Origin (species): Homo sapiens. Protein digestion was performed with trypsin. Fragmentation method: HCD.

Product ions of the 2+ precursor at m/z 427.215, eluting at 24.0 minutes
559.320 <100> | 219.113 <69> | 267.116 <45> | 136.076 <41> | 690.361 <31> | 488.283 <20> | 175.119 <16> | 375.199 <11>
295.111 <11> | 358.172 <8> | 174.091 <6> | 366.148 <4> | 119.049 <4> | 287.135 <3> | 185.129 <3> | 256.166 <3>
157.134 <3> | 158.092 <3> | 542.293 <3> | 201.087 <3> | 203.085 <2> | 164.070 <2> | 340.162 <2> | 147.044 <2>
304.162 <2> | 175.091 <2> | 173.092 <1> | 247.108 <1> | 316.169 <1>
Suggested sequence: YMALAER
Confidence: firm, 99%
PTMs: none
Calculated mass: 852.4164 Da
Bond coverage: 6 of 6
Neutral mass: 852.415 Da
Ion assignments: {"y_5": 559.320, "a_2": 267.116, "imm Y": 136.076, "y_6": 690.361, "y_4": 488.283, "y_1": 175.119, "y_3": 375.199, "b_2": 295.111, "y_3-17": 358.172, "b_3": 366.148, "y_2-17": 287.135, "internal-AL": 185.129, "internal-ALA": 256.166, "internal-AL-28": 157.134, "y_1-17": 158.092, "y_5-17": 542.293, "internal-AE": 201.087, "internal-MA": 203.085, "y_2": 304.162, "internal-MA-28": 175.091, "internal-AE-28": 173.092, "internal-MAL": 316.169}